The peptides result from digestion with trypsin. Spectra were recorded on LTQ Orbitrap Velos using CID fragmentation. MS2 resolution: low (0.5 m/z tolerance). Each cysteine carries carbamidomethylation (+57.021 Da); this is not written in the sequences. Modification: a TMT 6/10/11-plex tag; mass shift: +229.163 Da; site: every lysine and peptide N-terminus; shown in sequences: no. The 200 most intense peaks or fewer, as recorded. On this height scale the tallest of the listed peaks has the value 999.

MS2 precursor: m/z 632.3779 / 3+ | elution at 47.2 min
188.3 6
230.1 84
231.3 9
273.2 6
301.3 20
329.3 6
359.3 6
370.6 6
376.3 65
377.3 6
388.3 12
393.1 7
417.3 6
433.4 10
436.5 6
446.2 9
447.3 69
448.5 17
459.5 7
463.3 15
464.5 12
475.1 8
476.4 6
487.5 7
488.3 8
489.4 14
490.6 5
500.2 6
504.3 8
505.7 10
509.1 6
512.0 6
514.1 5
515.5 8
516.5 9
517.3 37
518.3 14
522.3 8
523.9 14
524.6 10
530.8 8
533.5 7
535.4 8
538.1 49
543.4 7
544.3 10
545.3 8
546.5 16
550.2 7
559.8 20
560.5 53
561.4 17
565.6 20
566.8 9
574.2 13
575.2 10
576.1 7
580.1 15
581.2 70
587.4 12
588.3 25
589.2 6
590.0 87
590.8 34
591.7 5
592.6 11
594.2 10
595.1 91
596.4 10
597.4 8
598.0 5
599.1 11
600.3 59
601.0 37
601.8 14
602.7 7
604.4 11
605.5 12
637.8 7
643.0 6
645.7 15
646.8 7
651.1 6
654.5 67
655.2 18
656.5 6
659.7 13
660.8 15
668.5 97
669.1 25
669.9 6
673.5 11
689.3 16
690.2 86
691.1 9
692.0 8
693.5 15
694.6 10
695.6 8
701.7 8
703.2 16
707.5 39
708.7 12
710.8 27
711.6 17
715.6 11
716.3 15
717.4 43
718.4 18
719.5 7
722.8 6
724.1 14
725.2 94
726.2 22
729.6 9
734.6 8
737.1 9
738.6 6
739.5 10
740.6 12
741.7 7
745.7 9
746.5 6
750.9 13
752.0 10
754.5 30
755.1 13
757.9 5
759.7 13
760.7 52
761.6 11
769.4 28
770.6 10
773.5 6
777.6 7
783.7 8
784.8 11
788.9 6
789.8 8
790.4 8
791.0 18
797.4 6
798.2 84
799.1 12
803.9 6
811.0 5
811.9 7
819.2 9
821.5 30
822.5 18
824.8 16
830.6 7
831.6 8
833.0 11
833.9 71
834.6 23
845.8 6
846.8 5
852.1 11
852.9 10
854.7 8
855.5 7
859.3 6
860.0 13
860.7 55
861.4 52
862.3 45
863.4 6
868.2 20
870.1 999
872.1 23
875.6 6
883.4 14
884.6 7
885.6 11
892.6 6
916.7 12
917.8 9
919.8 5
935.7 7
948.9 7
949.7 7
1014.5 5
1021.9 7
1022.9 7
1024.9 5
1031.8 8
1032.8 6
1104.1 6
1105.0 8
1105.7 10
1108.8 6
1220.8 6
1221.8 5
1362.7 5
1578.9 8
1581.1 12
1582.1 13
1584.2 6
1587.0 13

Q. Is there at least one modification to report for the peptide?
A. None to report.

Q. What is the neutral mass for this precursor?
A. 1894.112 Da, where the mass equals 3 times (m/z − 1.00728).

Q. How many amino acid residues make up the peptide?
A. 11 residues long.

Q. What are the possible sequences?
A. ASEAEKNFLAK (confidence 0.99)

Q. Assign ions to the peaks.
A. 376.3 (y1), 447.3 (y2), 560.5 (y3), 707.5 (y4), 821.5 (y5), 590.0 (y6(2+)), 654.5 (y7(2+)), 690.2 (y8(2+)), 754.5 (y9(2+)), 798.2 (y10(2+)), 517.3 (b3), 588.3 (b4), 717.4 (b5), 538.1 (b6(2+)), 595.1 (b7(2+)), 668.5 (b8(2+)), 725.2 (b9(2+)), 760.7 (b10(2+)), 377.3 (y1 M+1), 448.5 (y2 M+1), 518.3 (b3 M+1), 561.4 (y3 M+1), 589.2 (b4 M+1), 708.7 (y4 M+1), 718.4 (b5 M+1), 822.5 (y5 M+1)

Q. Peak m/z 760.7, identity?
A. Ion: b10(2+). m/z: 760.7. Corresponds to the first 10 residues (ASEAEKNFLA), charge 2+.

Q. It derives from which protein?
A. RRM domain-containing protein (PECAL_1P25770, A0A8J2S7C3), residues 192 to 202.

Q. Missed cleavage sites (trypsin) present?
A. 1 left uncut: after K6.

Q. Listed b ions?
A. b3, b4, b5, b6, b7, b8, b9 and b10.